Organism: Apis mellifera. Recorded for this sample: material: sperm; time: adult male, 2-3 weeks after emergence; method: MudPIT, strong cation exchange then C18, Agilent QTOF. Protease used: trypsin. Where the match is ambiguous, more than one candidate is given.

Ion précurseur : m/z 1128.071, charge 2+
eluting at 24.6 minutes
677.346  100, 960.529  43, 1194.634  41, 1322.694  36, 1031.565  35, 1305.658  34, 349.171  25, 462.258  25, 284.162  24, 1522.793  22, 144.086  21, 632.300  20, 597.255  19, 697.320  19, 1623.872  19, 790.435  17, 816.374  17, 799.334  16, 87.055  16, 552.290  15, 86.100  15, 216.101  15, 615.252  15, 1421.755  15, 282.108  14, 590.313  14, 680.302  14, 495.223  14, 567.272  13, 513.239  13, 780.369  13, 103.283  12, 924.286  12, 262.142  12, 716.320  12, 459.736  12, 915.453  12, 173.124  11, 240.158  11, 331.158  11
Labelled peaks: N immonium = 87.055 | int(NT) = 216.101 | y2+ = 262.142 | b3-H2O+ = 284.162 | y3-H2O+ = 331.158 | y3+ = 349.171 | y4+ = 462.258 | b5-H2O+ = 513.239 | y5+ = 590.313 | b6-NH3+ = 615.252 | b6+ = 632.300 | y6+ = 677.346 | b7-NH3+ = 716.320 | y7+ = 790.435 | b8-H2O+ = 816.374 | b9-H2O+ = 915.453 | y9+ = 960.529 | y10+ = 1031.565 | y11+ = 1194.634 | y12-NH3+ = 1305.658 | y12+ = 1322.694 | y13+ = 1421.755 | y14+ = 1522.793 | y15+ = 1623.872
Candidate peptides:
1. STLDNTTTVQYAGLISQLSDK (0.99)
Theoretical neutral mass: 2254.1329 Da
Backbone bonds with an ion: 13 of 20
Order not shown by the fragments: S1-T6, G13-L14, D20-K21